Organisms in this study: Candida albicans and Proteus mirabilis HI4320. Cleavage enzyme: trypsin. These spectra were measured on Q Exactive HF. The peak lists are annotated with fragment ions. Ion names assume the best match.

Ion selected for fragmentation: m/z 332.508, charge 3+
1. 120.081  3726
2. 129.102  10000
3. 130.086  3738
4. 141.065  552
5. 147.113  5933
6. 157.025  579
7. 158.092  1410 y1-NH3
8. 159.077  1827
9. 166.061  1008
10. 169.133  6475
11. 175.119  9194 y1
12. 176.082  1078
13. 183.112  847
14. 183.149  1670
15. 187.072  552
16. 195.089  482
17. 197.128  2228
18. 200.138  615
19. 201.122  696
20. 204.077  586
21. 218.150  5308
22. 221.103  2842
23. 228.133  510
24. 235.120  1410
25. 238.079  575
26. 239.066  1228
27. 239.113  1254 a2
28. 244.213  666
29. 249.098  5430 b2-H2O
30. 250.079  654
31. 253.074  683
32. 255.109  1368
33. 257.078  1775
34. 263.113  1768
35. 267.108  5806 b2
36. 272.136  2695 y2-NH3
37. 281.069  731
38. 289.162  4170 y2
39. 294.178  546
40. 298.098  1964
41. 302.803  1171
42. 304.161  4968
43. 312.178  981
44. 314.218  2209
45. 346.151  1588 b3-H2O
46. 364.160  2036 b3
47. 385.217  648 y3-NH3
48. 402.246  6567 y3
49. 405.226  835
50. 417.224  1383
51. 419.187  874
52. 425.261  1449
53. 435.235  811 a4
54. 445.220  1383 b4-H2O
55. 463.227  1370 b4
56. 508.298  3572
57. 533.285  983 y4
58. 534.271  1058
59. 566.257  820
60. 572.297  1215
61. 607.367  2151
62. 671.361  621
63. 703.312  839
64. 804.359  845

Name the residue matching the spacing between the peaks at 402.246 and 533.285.
The spacing of 131.039 matches methionine (M), whose residue mass is 131.040.

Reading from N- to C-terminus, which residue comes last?
Arginine, i.e. R.

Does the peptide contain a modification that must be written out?
No modification to report.

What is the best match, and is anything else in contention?
EHPVMLNR
Certainty: very high, 99%
Not ruled out: n/a